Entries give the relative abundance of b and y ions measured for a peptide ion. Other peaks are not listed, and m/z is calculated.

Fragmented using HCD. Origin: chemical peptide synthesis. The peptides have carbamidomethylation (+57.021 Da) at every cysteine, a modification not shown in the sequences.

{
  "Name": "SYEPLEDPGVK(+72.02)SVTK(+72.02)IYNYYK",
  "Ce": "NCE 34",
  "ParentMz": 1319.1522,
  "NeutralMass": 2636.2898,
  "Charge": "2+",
  "peaks": [[147.113, 31, "y1"], [251.103, 82, "b2"], [310.176, 60, "y2"], [380.145, 19, "b3"], [473.239, 24, "y3"], [477.198, 17, "b4"], [587.282, 48, "y4"], [590.282, 9, "b5"], [719.325, 12, "b6"], [750.346, 100, "y5"], [834.352, 12, "b7"], [863.430, 45, "y6"], [902.480, 18, "y14^2"], [1063.546, 29, "y7"], [1164.568, 58, "b19^2"], [1164.594, 58, "y8"], [1263.662, 10, "y9"], [1350.694, 47, "y10"], [1550.810, 36, "y11"], [1803.953, 25, "y14"]]
}

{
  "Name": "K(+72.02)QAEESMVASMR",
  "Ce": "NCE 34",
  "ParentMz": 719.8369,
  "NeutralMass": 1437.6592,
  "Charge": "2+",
  "peaks": [[175.119, 38, "y1"], [306.159, 3, "y2"], [329.182, 29, "b2"], [393.191, 5, "y3"], [400.219, 16, "b3"], [464.229, 10, "y4"], [488.226, 6, "b8^2"], [563.297, 7, "y5"], [694.337, 7, "y6"], [781.370, 22, "y7"], [910.412, 29, "y8"], [1039.455, 25, "y9"], [1110.492, 100, "y10"], [1238.550, 17, "y11"]]
}

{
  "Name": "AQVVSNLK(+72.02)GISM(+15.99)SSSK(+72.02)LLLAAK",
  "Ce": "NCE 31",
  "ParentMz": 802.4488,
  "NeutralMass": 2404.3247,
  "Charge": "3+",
  "peaks": [[147.113, 66, "y1"], [200.103, 100, "b2"], [218.150, 19, "y2"], [289.187, 49, "y3"], [299.171, 55, "b3"], [398.240, 11, "b4"], [402.271, 35, "y4"], [458.297, 2, "y8^2"], [485.272, 15, "b5"], [515.355, 19, "y5"], [628.439, 17, "y6"], [662.363, 2, "y12^2"], [702.364, 8, "b13^2"], [712.399, 17, "b7"], [828.555, 8, "y7"], [912.515, 10, "b8"], [915.587, 14, "y8"], [1002.619, 9, "y9"], [1082.620, 6, "b10"], [1089.651, 27, "y10"], [1103.622, 9, "y20^2"], [1236.687, 4, "y11"], [1316.688, 1, "b12"], [1323.719, 10, "y12"], [1436.803, 2, "y13"], [1493.824, 8, "y14"], [1693.940, 1, "y15"]]
}

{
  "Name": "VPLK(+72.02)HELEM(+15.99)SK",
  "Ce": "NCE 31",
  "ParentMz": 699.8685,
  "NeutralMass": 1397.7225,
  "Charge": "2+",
  "peaks": [[147.113, 26, "y1"], [197.128, 35, "b2"], [234.145, 21, "y2"], [310.213, 21, "b3"], [312.157, 5, "y5^2"], [381.180, 18, "y3"], [509.782, 4, "b8^2"], [510.223, 11, "y4"], [510.329, 10, "b4"], [545.266, 19, "y8^2"], [583.300, 6, "b9^2"], [601.808, 6, "y9^2"], [623.307, 16, "y5"], [647.388, 10, "b5"], [650.334, 100, "y10^2"], [752.349, 15, "y6"], [776.430, 8, "b6"], [889.408, 36, "y7"], [889.514, 10, "b7"], [1018.557, 8, "b8"], [1089.525, 15, "y8"], [1165.592, 3, "b9"], [1202.609, 7, "y9"], [1252.624, 1, "b10"], [1299.661, 4, "y10"]]
}

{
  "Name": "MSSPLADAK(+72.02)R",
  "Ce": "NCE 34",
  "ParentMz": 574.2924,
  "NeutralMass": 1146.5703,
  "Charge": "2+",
  "peaks": [[175.119, 21, "y1"], [219.080, 7, "b2"], [306.112, 3, "b3"], [373.214, 3, "y6^2"], [375.235, 5, "y2"], [421.740, 56, "y7^2"], [446.272, 32, "y3"], [465.256, 7, "y8^2"], [561.299, 35, "y4"], [632.336, 100, "y5"], [745.420, 49, "y6"], [842.473, 80, "y7"], [929.505, 29, "y8"], [1016.537, 29, "y9"]]
}

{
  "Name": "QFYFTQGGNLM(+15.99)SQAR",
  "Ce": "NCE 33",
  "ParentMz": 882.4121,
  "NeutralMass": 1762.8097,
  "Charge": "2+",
  "peaks": [[175.119, 94, "y1"], [246.156, 39, "y2"], [276.134, 72, "b2"], [439.198, 91, "b3"], [461.247, 37, "y4"], [608.282, 22, "y5"], [892.431, 30, "y8"], [949.452, 100, "y9"], [1077.511, 44, "y10"], [1178.558, 48, "y11"], [1325.627, 28, "y12"], [1488.690, 21, "y13"]]
}

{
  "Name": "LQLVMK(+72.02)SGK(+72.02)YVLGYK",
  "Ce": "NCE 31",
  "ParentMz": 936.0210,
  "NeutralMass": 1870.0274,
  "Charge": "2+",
  "peaks": [[147.113, 13, "y1"], [242.150, 100, "b2"], [310.176, 5, "y2"], [355.234, 60, "b3"], [367.198, 24, "y3"], [454.302, 17, "b4"], [465.260, 1, "b8^2"], [480.282, 22, "y4"], [565.318, 1, "b9^2"], [579.350, 11, "y5"], [643.853, 1, "y10^2"], [709.373, 1, "y11^2"], [742.413, 9, "y6"], [785.459, 2, "b6"], [815.450, 1, "y13^2"], [872.491, 2, "b7"], [942.529, 4, "y7"], [999.551, 14, "y8"], [1086.583, 37, "y9"], [1129.629, 1, "b9"], [1286.699, 20, "y10"], [1292.692, 1, "b10"], [1417.740, 32, "y11"], [1516.808, 13, "y12"], [1629.892, 13, "y13"], [1757.951, 1, "y14"]]
}

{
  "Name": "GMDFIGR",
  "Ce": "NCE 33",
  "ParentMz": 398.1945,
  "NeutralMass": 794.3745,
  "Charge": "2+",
  "peaks": [[175.119, 38, "y1"], [189.069, 19, "b2"], [232.140, 25, "y2"], [304.096, 9, "b3"], [345.224, 30, "y3"], [492.293, 70, "y4"], [607.320, 100, "y5"]]
}

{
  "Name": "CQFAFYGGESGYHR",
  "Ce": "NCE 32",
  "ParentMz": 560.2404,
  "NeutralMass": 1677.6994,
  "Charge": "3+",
  "peaks": [[156.593, 3, "y2^2"], [175.119, 100, "y1"], [238.124, 6, "y3^2"], [289.096, 25, "b2"], [310.151, 8, "y5^2"], [312.178, 21, "y2"], [374.672, 2, "y6^2"], [403.183, 6, "y7^2"], [431.694, 20, "y8^2"], [436.165, 19, "b3"], [475.241, 14, "y3"], [507.202, 11, "b4"], [513.225, 14, "y9^2"], [532.263, 15, "y4"], [586.760, 9, "y10^2"], [619.295, 40, "y5"], [622.278, 4, "y11^2"], [654.270, 18, "b5"], [748.337, 11, "y6"], [805.359, 18, "y7"], [817.334, 1, "b6"], [862.380, 55, "y8"], [874.355, 1, "b7"], [931.377, 1, "b8"], [1025.443, 11, "y9"], [1172.512, 4, "y10"], [1243.549, 1, "y11"]]
}

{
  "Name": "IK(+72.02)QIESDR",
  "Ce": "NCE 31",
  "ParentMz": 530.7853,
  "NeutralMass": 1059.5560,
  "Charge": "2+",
  "peaks": [[175.119, 32, "y1"], [290.146, 2, "y2"], [314.207, 39, "b2"], [377.178, 11, "y3"], [386.216, 1, "b6^2"], [442.266, 15, "b3"], [474.243, 19, "y7^2"], [506.221, 21, "y4"], [555.350, 1, "b4"], [619.305, 41, "y5"], [684.393, 1, "b5"], [747.363, 100, "y6"], [947.479, 25, "y7"]]
}

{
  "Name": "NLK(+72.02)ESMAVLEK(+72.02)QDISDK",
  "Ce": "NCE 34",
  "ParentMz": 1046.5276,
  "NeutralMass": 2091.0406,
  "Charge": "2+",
  "peaks": [[147.113, 30, "y1"], [228.134, 44, "b2"], [262.140, 17, "y2"], [349.172, 45, "y3"], [428.250, 100, "b3"], [462.256, 17, "y4"], [577.283, 30, "y5"], [644.325, 18, "b5"], [705.341, 25, "y6"], [905.457, 41, "y7"], [1034.500, 17, "y8"], [1147.584, 36, "y9"], [1246.652, 18, "y10"], [1317.690, 16, "y11"]]
}

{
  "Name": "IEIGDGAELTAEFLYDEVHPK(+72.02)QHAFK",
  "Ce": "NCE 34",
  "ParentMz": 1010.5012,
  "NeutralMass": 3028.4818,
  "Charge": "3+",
  "peaks": [[147.113, 4, "y1"], [243.134, 100, "b2"], [294.181, 8, "y2"], [356.218, 6, "b3"], [365.218, 11, "y3"], [502.277, 10, "y4"], [528.266, 3, "b5"], [532.785, 4, "y8^2"], [630.336, 6, "y5"], [656.325, 5, "b7"], [704.354, 3, "y11^2"], [785.368, 3, "b8"], [785.886, 6, "y12^2"], [830.452, 5, "y6"], [842.428, 3, "y13^2"], [915.962, 8, "y14^2"], [927.505, 91, "y7"], [980.484, 9, "y15^2"], [1016.002, 11, "y16^2"], [1064.564, 27, "y8"], [1066.526, 18, "y17^2"], [1123.068, 13, "y18^2"], [1163.632, 11, "y9"], [1187.589, 7, "y19^2"], [1251.619, 5, "y21^2"], [1292.675, 14, "y10"], [1309.132, 3, "y22^2"], [1337.643, 6, "y23^2"], [1394.185, 3, "y24^2"], [1407.702, 18, "y11"], [1570.765, 24, "y12"], [1683.849, 11, "y13"], [1830.917, 8, "y14"], [1959.960, 3, "y15"]]
}